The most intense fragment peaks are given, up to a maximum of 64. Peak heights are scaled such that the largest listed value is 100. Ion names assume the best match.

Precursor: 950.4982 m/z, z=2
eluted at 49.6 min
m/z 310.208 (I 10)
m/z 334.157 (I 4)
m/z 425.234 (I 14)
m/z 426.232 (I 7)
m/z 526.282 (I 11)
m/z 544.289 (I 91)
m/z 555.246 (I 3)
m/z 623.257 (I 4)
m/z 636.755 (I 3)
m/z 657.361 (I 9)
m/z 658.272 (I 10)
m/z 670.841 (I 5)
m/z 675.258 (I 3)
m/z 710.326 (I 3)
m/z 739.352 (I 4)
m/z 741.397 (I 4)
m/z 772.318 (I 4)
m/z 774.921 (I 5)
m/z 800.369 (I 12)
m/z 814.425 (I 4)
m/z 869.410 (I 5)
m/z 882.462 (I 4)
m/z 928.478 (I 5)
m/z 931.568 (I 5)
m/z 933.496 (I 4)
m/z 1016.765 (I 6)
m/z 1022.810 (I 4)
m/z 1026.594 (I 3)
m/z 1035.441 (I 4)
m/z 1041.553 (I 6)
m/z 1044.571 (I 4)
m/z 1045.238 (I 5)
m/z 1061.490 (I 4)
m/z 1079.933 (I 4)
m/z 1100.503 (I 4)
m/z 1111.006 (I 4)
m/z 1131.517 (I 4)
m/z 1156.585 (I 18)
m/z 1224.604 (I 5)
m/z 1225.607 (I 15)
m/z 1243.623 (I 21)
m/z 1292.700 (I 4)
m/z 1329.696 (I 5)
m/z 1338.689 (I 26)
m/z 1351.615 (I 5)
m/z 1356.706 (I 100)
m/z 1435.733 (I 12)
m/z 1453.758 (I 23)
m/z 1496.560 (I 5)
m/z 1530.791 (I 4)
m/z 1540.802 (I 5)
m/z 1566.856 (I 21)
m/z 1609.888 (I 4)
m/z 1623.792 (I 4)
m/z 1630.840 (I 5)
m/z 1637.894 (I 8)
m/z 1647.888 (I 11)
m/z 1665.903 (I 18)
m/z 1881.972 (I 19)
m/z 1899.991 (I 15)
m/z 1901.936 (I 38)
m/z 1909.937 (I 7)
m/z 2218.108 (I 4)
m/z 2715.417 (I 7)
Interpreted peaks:
y3 +VDT 334.157
y5 +PL 544.289
y6 +L 657.361
b7 814.425
b8 +N 928.478
b9 +L 1041.553
b10 +D 1156.585
b11 +S 1243.623
b12 +L 1356.706
b13 +P 1453.758
b14 +L 1566.856
b15 +V 1665.903
y5-H2O 526.282
b11-H2O 1225.607
b12-H2O 1338.689
b13-H2O 1435.733
b14-H2O^2 774.921
b15-H2O 1647.888
b16-NH3^2 882.462
a15 1637.894
precursor 1899.991
internal PLV 310.208
internal PLVD 425.234
internal PLVD+i 426.232
First choice: SLNLRETNLDSLPLVDT (prob. 99%)
Error: -6.9 ppm
Cleavages seen: 9 of 16
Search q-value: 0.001
Source protein: Vimentin (VIM, P08670)
Taxon: Homo sapiens
Order not fixed by the main ion series: S1-T7, D16-T17

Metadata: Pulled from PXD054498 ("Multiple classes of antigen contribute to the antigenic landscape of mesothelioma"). Biological source: Homo sapiens. Note that the peptides were measured with no protease digestion. The instrument was Bruker Daltonics timsTOF series.